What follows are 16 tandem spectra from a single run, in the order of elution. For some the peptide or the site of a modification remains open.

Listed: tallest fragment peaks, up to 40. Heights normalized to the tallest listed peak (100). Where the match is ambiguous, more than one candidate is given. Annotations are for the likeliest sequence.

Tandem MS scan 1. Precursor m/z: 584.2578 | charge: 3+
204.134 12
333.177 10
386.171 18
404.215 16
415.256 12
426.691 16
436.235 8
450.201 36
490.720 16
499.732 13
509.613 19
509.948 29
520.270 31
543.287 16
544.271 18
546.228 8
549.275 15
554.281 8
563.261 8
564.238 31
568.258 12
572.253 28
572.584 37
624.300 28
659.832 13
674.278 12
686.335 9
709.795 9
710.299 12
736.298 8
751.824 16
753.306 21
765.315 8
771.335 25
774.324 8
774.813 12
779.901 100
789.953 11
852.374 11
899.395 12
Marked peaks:
m/z 204.134: y2
m/z 333.177: y3
m/z 404.215: y4
m/z 624.300: y6
m/z 771.335: y7
m/z 386.171: y7 2+
m/z 899.395: y8
m/z 450.201: y8 2+
m/z 499.732: y9 2+
m/z 751.824: y15 2+
m/z 753.306: b8
m/z 852.374: b9
Best match: FTSGSGSEVQM[+15.9949]GYAEGK (0.99)
Monoisotopic mass: 1749.7516 Da
Precursor mass error: -0.0 ppm
Matched intensity: 30%
Cleavages seen: 8 of 16
Stretches of unproven order: F1-T2, S3-E8, G12-Y13, G16-K17

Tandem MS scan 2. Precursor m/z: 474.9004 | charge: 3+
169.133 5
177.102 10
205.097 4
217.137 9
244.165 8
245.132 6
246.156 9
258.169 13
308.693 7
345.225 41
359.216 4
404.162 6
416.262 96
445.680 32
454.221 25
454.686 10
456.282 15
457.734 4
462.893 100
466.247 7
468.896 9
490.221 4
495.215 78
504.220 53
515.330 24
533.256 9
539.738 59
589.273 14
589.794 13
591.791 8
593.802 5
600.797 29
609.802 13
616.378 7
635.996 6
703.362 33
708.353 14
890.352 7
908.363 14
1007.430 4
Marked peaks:
m/z 246.156: y2
m/z 345.225: y3
m/z 416.262: y4
m/z 515.330: y5
m/z 258.169: y5 2+
m/z 616.378: y6
m/z 308.693: y6 2+
m/z 359.216: y7 2+
m/z 609.802: y11 2+
m/z 205.097: b2
m/z 908.363: b8
m/z 1007.430: b9
m/z 600.797: y11-H2O 2+
m/z 890.352: b8-H2O
m/z 177.102: a2
m/z 468.896: prec-H2O 3+
Best match: GFDEQETTVAVAR (0.99)
Monoisotopic mass: 1421.6787 Da
Precursor mass error: +0.5 ppm
Matched intensity: 36%
Cleavages seen: 7 of 12
Stretches of unproven order: G1-F2, D3-E6, A12-R13

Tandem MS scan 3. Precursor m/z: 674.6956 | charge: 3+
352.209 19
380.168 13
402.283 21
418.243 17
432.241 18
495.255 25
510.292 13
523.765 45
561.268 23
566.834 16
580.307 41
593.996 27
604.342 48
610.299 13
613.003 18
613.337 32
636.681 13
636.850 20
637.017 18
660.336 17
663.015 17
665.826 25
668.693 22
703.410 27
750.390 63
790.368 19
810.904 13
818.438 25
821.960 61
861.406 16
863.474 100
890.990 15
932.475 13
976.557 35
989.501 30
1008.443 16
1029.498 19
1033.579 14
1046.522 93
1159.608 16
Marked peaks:
m/z 402.283: y3
m/z 604.342: y5
m/z 703.410: y6
m/z 352.209: y6 2+
m/z 818.438: y7
m/z 932.475: y8
m/z 989.501: y9
m/z 495.255: y9 2+
m/z 1046.522: y10
m/z 523.765: y10 2+
m/z 1159.608: y11
m/z 580.307: y11 2+
m/z 636.850: y12 2+
m/z 821.960: y16 2+
m/z 613.003: y18 3+
m/z 636.681: y19 3+
m/z 380.168: b5
m/z 750.390: b9
m/z 863.474: b10
m/z 432.241: b10 2+
m/z 976.557: b11
m/z 1033.579: b12
m/z 660.336: b15 2+
m/z 810.904: b18 2+
m/z 1029.498: y10-NH3
m/z 668.693: prec-H2O 3+
m/z 613.337: y18 3+ M+1
m/z 637.017: y19 3+ M+1
Best match: GGAGHGSLIILGGNDVSDVKR (0.99)
Monoisotopic mass: 2021.0654 Da
Precursor mass error: -0.2 ppm
Matched intensity: 80%
Cleavages seen: 12 of 20
Stretches of unproven order: G4-H5, G6-I9, S17-D18, V19-R21

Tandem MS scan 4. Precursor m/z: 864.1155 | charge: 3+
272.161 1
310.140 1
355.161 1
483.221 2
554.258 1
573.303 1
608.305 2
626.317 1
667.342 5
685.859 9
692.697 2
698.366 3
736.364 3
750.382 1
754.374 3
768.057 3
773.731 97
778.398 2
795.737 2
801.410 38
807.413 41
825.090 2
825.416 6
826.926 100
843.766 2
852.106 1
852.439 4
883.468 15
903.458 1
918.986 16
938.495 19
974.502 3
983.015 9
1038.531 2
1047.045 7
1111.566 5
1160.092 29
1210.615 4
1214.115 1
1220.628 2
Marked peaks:
m/z 573.303: y10 2+
m/z 685.859: y12 2+
m/z 778.398: y14 2+
m/z 826.926: y15 2+
m/z 883.468: y16 2+
m/z 918.986: y17 2+
m/z 983.015: y18 2+
m/z 1047.045: y19 2+
m/z 1111.566: y20 2+
m/z 1160.092: y21 2+
m/z 773.731: y21 3+
m/z 1210.615: y22 2+
m/z 807.413: y22 3+
m/z 272.161: b3
m/z 626.317: b6
m/z 754.374: b7
m/z 825.416: b8
m/z 938.495: b9
m/z 1220.628: b12
m/z 974.502: y18-NH3 2+
m/z 1038.531: y19-NH3 2+
m/z 608.305: b6-H2O
m/z 736.364: b7-H2O
m/z 355.161: internal PEQ
m/z 483.221: internal PEQQ
m/z 554.258: internal PEQQA
m/z 667.342: internal PEQQAI
Best match: VATPEQQAIPGQPQPIRETAMAEK (0.90)
Monoisotopic mass: 2589.3221 Da
Precursor mass error: +1.0 ppm
Matched intensity: 86%
Cleavages seen: 11 of 23
Stretches of unproven order: V1-A2, G11-Q12, P13-Q14, P15-K24

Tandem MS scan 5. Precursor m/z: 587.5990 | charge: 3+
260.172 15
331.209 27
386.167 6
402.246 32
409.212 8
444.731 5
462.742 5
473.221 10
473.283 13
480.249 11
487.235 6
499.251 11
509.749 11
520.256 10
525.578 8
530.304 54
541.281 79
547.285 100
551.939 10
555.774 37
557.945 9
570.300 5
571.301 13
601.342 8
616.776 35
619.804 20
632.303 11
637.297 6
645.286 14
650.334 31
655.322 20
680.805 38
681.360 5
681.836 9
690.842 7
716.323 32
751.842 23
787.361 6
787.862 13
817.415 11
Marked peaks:
m/z 509.749: y8 2+
m/z 650.334: y11 2+
m/z 487.235: y12 3+
m/z 787.862: y13 2+
m/z 525.578: y13 3+
Best match: DADC[+57.0215]PALFC[+57.0215]QHASLR (0.60)

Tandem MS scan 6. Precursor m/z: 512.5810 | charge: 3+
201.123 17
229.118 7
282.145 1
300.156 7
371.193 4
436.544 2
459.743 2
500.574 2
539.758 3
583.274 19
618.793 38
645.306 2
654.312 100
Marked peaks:
m/z 459.743: y7 2+
m/z 539.758: y8 2+
m/z 583.274: y9 2+
m/z 618.793: y10 2+
m/z 654.312: y11 2+
m/z 436.544: y11 3+
m/z 229.118: b2
m/z 300.156: b3
m/z 371.193: b4
m/z 645.306: y11-H2O 2+
m/z 282.145: b3-H2O
m/z 201.123: a2
Best match: DLAASC[+57.0215]PDRDLFR (0.90)
Monoisotopic mass: 1534.7198 Da
Precursor mass error: +0.9 ppm
Matched intensity: 99%
Cleavages seen: 5 of 12
Stretches of unproven order: D1-L2, P7-R13

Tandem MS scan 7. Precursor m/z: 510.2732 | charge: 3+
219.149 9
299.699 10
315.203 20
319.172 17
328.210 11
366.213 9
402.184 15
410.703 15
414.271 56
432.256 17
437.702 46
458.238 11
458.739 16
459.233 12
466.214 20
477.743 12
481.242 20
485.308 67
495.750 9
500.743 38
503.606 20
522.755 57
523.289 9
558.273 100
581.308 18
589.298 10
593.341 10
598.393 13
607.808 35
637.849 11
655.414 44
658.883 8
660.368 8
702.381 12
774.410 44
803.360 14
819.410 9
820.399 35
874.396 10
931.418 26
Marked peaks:
m/z 315.203: y3
m/z 414.271: y4
m/z 485.308: y5
m/z 598.393: y6
m/z 299.699: y6 2+
m/z 655.414: y7
m/z 328.210: y7 2+
m/z 803.360: b8
m/z 874.396: b9
m/z 931.418: b10
Best match: SPSAM[+15.9949]LEAAGIAVPAK (0.90)
Monoisotopic mass: 1527.7967 Da
Precursor mass error: +0.7 ppm
Matched intensity: 29%
Cleavages seen: 6 of 15
Stretches of unproven order: S1-A8, P14-K16

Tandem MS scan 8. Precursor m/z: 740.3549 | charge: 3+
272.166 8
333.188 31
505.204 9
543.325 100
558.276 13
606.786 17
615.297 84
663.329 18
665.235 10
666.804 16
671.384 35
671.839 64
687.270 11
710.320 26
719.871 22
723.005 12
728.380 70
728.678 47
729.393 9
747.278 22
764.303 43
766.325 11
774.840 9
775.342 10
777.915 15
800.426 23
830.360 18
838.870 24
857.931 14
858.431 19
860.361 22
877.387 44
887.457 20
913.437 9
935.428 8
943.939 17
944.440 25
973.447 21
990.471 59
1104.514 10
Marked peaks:
m/z 333.188: y3
m/z 543.325: y5
m/z 272.166: y5 2+
m/z 671.384: y6
m/z 800.426: y7
m/z 887.457: y8
m/z 558.276: y10 2+
m/z 615.297: y11 2+
m/z 671.839: y12 2+
m/z 728.380: y13 2+
m/z 777.915: y14 2+
m/z 857.931: y15 2+
m/z 505.204: b5
m/z 665.235: b6
m/z 764.303: b7
m/z 877.387: b8
m/z 990.471: b9
m/z 1104.514: b10
m/z 606.786: y11-NH3 2+
m/z 663.329: y12-NH3 2+
m/z 719.871: y13-NH3 2+
m/z 747.278: b7-NH3
m/z 860.361: b8-NH3
m/z 973.447: b9-NH3
m/z 858.431: y15 2+ M+1
Best match: FDGNAC[+57.0215]VILNNNSEQPIGTR (0.99)
Monoisotopic mass: 2218.0437 Da
Precursor mass error: -0.4 ppm
Matched intensity: 76%
Cleavages seen: 11 of 19
Stretches of unproven order: F1-A5, P16-I17, G18-R20

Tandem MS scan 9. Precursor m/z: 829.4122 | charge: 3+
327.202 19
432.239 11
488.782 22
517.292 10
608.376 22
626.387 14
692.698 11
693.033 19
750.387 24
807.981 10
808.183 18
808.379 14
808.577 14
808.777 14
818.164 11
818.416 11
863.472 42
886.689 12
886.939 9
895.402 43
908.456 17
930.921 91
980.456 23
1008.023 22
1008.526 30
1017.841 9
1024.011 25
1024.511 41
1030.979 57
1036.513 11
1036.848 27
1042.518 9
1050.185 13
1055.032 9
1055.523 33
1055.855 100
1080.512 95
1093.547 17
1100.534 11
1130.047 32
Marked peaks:
m/z 895.402: y15 2+
m/z 930.921: y16 2+
m/z 980.456: y17 2+
m/z 1030.979: y18 2+
m/z 1080.512: y19 2+
m/z 1130.047: y20 2+
m/z 327.202: b3
m/z 626.387: b6
m/z 608.376: b6-H2O
Best match: NLVVTVAEPTFEATQQM[+15.9949]MAHPR (0.50); NLVVTVAEPTFEATQQMM[+15.9949]AHPR (0.35)
These differ only in where the modification sits.

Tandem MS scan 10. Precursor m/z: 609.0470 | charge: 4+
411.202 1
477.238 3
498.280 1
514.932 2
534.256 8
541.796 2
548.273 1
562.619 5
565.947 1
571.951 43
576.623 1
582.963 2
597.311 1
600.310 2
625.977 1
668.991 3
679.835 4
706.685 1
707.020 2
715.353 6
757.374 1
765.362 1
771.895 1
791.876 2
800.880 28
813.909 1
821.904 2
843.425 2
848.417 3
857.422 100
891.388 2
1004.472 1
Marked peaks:
m/z 498.280: y9 2+
m/z 541.796: y10 2+
m/z 679.835: y12 2+
m/z 715.353: y13 2+
m/z 477.238: y13 3+
m/z 771.895: y14 2+
m/z 514.932: y14 3+
m/z 582.963: y16 3+
m/z 625.977: y17 3+
m/z 668.991: y18 3+
m/z 706.685: y19 3+
m/z 891.388: b7
m/z 1004.472: b8
m/z 597.311: y11-H2O 2+
m/z 411.202: b3-H2O
m/z 707.020: y19 3+ M+1
Best match: EWIEEGFIAM[+15.9949]ESPNDPKPSIK (0.75); EWIEEGFISMESPNDPKPSIK (0.15)
Another sequence also explains some of the peaks.

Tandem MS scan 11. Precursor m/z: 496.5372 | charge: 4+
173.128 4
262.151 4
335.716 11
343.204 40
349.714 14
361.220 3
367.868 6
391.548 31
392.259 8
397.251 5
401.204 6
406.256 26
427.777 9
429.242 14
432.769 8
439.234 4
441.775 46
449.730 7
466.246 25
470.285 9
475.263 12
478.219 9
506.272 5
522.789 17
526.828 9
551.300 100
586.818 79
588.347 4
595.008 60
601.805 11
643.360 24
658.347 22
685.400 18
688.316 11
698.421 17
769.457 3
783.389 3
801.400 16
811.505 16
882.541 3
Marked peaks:
m/z 466.246: y8 2+
m/z 522.789: y9 2+
m/z 551.300: y10 2+
m/z 367.868: y10 3+
m/z 586.818: y11 2+
m/z 391.548: y11 3+
m/z 643.360: y12 2+
m/z 429.242: y12 3+
m/z 595.008: y16 3+
m/z 698.421: b6
m/z 349.714: b6 2+
m/z 811.505: b7
m/z 406.256: b7 2+
m/z 882.541: b8
m/z 441.775: b8 2+
m/z 470.285: b9 2+
m/z 526.828: b10 2+
m/z 397.251: b7-H2O 2+
m/z 432.769: b8-H2O 2+
m/z 173.128: a2
Best match: SILREVIAGIEEEGIKAR (0.90)
Monoisotopic mass: 1982.1160 Da
Precursor mass error: +1.8 ppm
Matched intensity: 71%
Cleavages seen: 6 of 17
Stretches of unproven order: S1-I2, L3-V6, E11-R18

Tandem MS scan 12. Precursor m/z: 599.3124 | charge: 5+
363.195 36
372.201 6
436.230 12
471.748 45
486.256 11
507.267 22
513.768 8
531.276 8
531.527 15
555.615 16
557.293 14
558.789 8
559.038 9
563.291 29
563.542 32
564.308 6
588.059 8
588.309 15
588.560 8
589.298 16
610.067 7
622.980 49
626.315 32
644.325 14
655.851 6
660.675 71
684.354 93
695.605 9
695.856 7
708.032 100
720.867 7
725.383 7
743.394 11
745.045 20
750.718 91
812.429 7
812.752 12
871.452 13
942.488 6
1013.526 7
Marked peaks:
m/z 555.615: y15 3+
m/z 589.298: y16 3+
m/z 622.980: y17 3+
m/z 660.675: y18 3+
m/z 684.354: y19 3+
m/z 708.032: y20 3+
m/z 750.718: y21 3+
m/z 812.752: y23 3+
m/z 486.256: b5
m/z 557.293: b6
m/z 644.325: b7
m/z 743.394: b8
m/z 871.452: b9
m/z 942.488: b10
m/z 1013.526: b11
m/z 626.315: b7-H2O
m/z 725.383: b8-H2O
Best match: ITGDVASVQAAITTGAHFAEQWNGLVAHK (0.90)
Monoisotopic mass: 2991.5203 Da
Precursor mass error: +1.8 ppm
Matched intensity: 63%
Cleavages seen: 10 of 28
Stretches of unproven order: I1-V5, G15-K29

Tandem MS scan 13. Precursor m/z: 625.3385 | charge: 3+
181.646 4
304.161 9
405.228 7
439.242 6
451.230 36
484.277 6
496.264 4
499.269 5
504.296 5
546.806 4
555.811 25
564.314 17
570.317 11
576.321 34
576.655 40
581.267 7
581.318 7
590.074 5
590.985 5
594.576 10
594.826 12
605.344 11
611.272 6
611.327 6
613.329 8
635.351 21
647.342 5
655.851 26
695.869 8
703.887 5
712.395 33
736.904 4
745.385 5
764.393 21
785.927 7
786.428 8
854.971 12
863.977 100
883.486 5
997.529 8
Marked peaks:
m/z 304.161: y2
m/z 451.230: y3
m/z 564.314: y4
m/z 635.351: y5
m/z 764.393: y6
m/z 439.242: y7 2+
m/z 496.264: y8 2+
m/z 581.318: y10 2+
m/z 695.869: y12 2+
m/z 484.277: b4
m/z 883.486: b8
m/z 997.529: b9
m/z 863.977: b15 2+
m/z 854.971: b15-H2O 2+
Best match: EILQTQGLNIEALFRE (0.99)
Monoisotopic mass: 1872.9945 Da
Precursor mass error: -0.5 ppm
Matched intensity: 47%
Cleavages seen: 10 of 15
Stretches of unproven order: E1-Q4, T5-Q6, G7-L8

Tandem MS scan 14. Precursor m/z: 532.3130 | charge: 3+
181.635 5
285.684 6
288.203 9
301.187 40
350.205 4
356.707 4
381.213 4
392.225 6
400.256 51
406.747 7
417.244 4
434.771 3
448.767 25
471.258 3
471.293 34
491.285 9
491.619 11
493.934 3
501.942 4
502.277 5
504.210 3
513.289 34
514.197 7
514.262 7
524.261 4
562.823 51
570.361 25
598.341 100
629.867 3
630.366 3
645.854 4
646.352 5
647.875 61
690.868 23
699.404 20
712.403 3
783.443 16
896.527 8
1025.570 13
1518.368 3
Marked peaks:
m/z 301.187: y3
m/z 400.256: y4
m/z 471.293: y5
m/z 570.361: y6
m/z 285.684: y6 2+
m/z 699.404: y7
m/z 350.205: y7 2+
m/z 406.747: y8 2+
m/z 712.403: b7
m/z 783.443: b8
m/z 896.527: b9
m/z 1025.570: b10
Best match: IPLGM[+15.9949]LAAIEVAVPGK (0.90)
Monoisotopic mass: 1593.9164 Da
Precursor mass error: +0.5 ppm
Matched intensity: 36%
Cleavages seen: 7 of 15
Stretches of unproven order: I1-A7, P14-K16

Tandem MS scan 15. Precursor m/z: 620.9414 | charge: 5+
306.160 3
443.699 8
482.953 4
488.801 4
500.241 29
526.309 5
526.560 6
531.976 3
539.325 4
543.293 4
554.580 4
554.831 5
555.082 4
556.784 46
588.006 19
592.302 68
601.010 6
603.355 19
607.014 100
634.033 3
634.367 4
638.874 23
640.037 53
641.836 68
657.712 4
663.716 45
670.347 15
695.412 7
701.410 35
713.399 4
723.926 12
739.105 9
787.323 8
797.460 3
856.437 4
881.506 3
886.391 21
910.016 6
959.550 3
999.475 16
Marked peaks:
m/z 488.801: y9 2+
m/z 539.325: y10 2+
m/z 603.355: y11 2+
m/z 638.874: y12 2+
m/z 695.412: y13 2+
m/z 723.926: y14 2+
m/z 482.953: y14 3+
m/z 797.460: y15 2+
m/z 531.976: y15 3+
m/z 881.506: y17 2+
m/z 588.006: y17 3+
m/z 910.016: y18 2+
m/z 607.014: y18 3+
m/z 959.550: y19 2+
m/z 640.037: y19 3+
m/z 663.716: y20 3+
m/z 701.410: y21 3+
m/z 739.105: y22 3+
m/z 787.323: b7
m/z 886.391: b8
m/z 999.475: b9
Best match: QGTQQDEVIIAVGPAFGLAQTVNIVGLPHK (0.90)
Monoisotopic mass: 3099.6717 Da
Precursor mass error: -0.3 ppm
Matched intensity: 58%
Cleavages seen: 14 of 29
Stretches of unproven order: Q1-E7, P14-A15, V22-K30

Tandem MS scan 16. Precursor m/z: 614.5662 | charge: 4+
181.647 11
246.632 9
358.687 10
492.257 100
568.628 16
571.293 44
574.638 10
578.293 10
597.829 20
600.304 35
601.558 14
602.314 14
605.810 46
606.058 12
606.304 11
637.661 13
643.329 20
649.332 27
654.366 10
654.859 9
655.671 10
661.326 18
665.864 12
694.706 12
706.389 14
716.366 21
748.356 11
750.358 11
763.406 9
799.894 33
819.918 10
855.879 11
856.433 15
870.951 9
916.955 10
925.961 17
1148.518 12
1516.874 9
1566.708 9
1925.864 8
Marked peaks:
m/z 492.257: y4
m/z 246.632: y4 2+
m/z 706.389: y6
m/z 597.829: y10 2+
m/z 654.366: y11 2+
m/z 819.918: y14 2+
m/z 716.366: b6
m/z 1148.518: b10
Best match: LMEQITTSDELIDFLTLPGYR (0.90)
Monoisotopic mass: 2454.2352 Da
Precursor mass error: +0.2 ppm
Matched intensity: 28%
Cleavages seen: 6 of 20
Stretches of unproven order: L1-T6, S8-E10, I12-L15, T16-L17, P18-R21

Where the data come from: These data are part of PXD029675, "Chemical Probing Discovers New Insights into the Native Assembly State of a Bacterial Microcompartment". The sample was prepared from Salmonella enterica subsp. enterica serovar Typhimurium str. LT2. enzyme=trypsin. Tandem mass spectra were obtained on Orbitrap Fusion Lumos by means of CID fragmentation.